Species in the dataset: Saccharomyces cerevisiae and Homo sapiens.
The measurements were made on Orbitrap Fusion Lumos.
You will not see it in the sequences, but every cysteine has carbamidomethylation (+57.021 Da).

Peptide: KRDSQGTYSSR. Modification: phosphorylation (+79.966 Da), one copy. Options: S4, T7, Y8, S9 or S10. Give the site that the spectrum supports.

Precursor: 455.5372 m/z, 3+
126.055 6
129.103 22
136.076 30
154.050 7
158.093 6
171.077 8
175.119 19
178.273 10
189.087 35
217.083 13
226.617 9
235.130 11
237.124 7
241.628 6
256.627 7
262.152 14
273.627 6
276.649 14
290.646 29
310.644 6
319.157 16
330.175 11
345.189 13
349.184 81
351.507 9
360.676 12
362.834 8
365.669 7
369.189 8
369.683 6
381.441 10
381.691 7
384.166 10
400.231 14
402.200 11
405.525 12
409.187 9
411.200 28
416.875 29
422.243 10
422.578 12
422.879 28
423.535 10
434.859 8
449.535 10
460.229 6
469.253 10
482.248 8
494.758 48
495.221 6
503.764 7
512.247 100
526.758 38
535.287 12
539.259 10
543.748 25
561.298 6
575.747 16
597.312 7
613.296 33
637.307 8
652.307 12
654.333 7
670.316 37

y_5 at 613.296 and y_6 at 670.316: consistent with S4, not with T7. With the modification on S4 there is a fit to y_4 at 512.247, y_5 at 613.296 and y_6 at 670.316; with it on Y8 there is not. A modification at S4 accounts for y_3 at 349.184, y_4 at 512.247 and y_6 at 670.316, whereas one at S9 does not. It sits on S4: KRDS[+79.9663]QGTYSSR.

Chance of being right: 0.99
Ion assignments:
mz,ion
175.119,y_1
262.152,y_2
349.184,y_3
512.247,y_4
256.627,y_4++
613.296,y_5
670.316,y_6
400.231,b_3
158.093,y_1-NH3
495.221,y_4-NH3
652.307,y_6-H2O
469.253,b_4-H3PO4
235.130,b_4-H3PO4++
597.312,b_5-H3PO4
654.333,b_6-H3PO4
422.879,precursor-H3PO4+++
449.535,precursor-H2O+++
136.076,imm Y